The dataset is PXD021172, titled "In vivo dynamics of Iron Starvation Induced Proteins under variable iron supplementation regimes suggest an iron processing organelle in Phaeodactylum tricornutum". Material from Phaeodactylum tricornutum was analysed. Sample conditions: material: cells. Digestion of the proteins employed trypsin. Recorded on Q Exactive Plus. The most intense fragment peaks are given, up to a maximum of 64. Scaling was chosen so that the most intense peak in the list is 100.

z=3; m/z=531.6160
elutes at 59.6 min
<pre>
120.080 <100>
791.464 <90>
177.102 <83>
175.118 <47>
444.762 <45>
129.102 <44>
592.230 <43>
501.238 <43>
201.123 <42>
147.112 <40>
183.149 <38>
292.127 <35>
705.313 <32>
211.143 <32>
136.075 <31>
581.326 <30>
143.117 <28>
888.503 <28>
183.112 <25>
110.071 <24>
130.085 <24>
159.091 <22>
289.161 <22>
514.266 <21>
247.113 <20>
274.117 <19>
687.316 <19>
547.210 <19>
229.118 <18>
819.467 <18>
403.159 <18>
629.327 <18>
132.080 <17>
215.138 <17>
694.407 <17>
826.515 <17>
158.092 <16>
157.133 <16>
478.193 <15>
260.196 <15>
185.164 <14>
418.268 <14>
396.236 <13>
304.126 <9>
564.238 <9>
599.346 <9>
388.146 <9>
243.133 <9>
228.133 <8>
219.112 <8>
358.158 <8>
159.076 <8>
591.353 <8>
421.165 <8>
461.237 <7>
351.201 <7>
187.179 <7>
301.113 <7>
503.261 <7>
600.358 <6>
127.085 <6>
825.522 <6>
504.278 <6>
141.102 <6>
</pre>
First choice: [Carbamidomethyl]-FSEGNLPPIYSAIK (moderate, 70%)
Neutral mass: 1591.826 Da
Identified fragments: imm(F) (120.080) | y(1)-H2O (129.102) | y(1)-NH3 (130.085) | imm(Y) (136.075) | y(1) (147.112) | SA internal (159.076) | a(1) (177.102) | LP-CO internal (183.149) | y(4)-NH3 2+ (201.123) | LP internal (211.143) | NL internal (228.133) | y(2) (260.196) | b(2)-H2O (274.117) | b(2) (292.127) | EGN internal (301.113) | SEGN internal (388.146) | y(7) 2+ (396.236) | b(3)-H2O (403.159) | y(4) (418.268) | b(3) (421.165) | y(8) 2+ (444.762) | PIYS internal (461.237) | b(4) (478.193) | a(5) (564.238) | y(5) (581.326) | b(5) (592.230) | PPIYSA internal (629.327) | b(6)-H2O (687.316) | y(6) (694.407) | b(6) (705.313) | y(7) (791.464) | y(8) (888.503)